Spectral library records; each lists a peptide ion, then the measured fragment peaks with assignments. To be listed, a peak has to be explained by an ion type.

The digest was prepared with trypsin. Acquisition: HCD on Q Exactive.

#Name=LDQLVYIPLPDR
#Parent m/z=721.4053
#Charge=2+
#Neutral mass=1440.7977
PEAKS
<mz>175.1180</mz><i>36</i> y1
<mz>185.1641</mz><i>3</i> internal LV-CO
<mz>201.1220</mz><i>21</i> a2
<mz>211.1430</mz><i>3</i> internal IP
<mz>213.1586</mz><i>8</i> internal LV
<mz>214.1538</mz><i>6</i> internal QL-CO
<mz>229.1167</mz><i>15</i> b2
<mz>242.1483</mz><i>15</i> internal QL
<mz>244.0912</mz><i>20</i> internal DQ
<mz>329.1805</mz><i>8</i> a3
<mz>339.1642</mz><i>6</i> b3-H2O
<mz>341.2191</mz><i>10</i> internal QLV
<mz>357.1747</mz><i>71</i> b3
<mz>370.1700</mz><i>14</i> y3-NH3
<mz>376.2218</mz><i>3</i> internal LVY
<mz>387.1967</mz><i>15</i> y3
<mz>442.2640</mz><i>7</i> a4
<mz>456.2448</mz><i>13</i> internal DQLV
<mz>470.2583</mz><i>22</i> b4
<mz>541.3278</mz><i>3</i> a5
<mz>569.3248</mz><i>3</i> b5
<mz>580.3069</mz><i>7</i> y5-NH3
<mz>597.3319</mz><i>93</i> y5
<mz>710.4155</mz><i>33</i> y6
<mz>732.3908</mz><i>3</i> b6
<mz>873.4780</mz><i>100</i> y7
<mz>972.5446</mz><i>57</i> y8
<mz>1085.6279</mz><i>21</i> y9
END
Certainty: 99%

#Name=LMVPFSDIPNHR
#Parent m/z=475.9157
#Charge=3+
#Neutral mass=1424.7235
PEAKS
<mz>169.1326</mz><i>62</i> internal VP-CO
<mz>175.1181</mz><i>20</i> y1
<mz>197.1270</mz><i>7</i> internal VP
<mz>203.0646</mz><i>1</i> internal SD
<mz>207.1115</mz><i>6</i> internal FS-CO
<mz>217.1344</mz><i>100</i> a2
<mz>235.1074</mz><i>2</i> internal FS
<mz>245.1296</mz><i>63</i> b2
<mz>262.1389</mz><i>5</i> y4^2+
<mz>295.1502</mz><i>1</i> y2-NH3
<mz>312.1768</mz><i>4</i> y2
<mz>314.1456</mz><i>1</i> internal PFS-H2O
<mz>332.1229</mz><i>1</i> internal FSD-H2O
<mz>332.1583</mz><i>6</i> internal PFS
<mz>344.1977</mz><i>2</i> b3
<mz>350.1317</mz><i>2</i> internal FSD
<mz>376.1903</mz><i>4</i> y6^2+
<mz>409.1937</mz><i>1</i> y3-NH3
<mz>419.7109</mz><i>1</i> y7^2+
<mz>426.2188</mz><i>5</i> y3
<mz>447.1850</mz><i>31</i> internal PFSD
<mz>506.2444</mz><i>7</i> y4-NH3
<mz>523.2712</mz><i>66</i> y4
<mz>541.7693</mz><i>11</i> y9^2+
<mz>560.2686</mz><i>5</i> internal PFSDI
<mz>619.3282</mz><i>1</i> y5-NH3
<mz>636.3535</mz><i>31</i> y5
<mz>751.3785</mz><i>12</i> y6
<mz>821.3835</mz><i>1</i> y7-NH3
<mz>838.4110</mz><i>38</i> y7
<mz>967.4711</mz><i>1</i> y8-H2O
<mz>985.4789</mz><i>25</i> y8
<mz>1082.5350</mz><i>5</i> y9
END
Certainty: 99%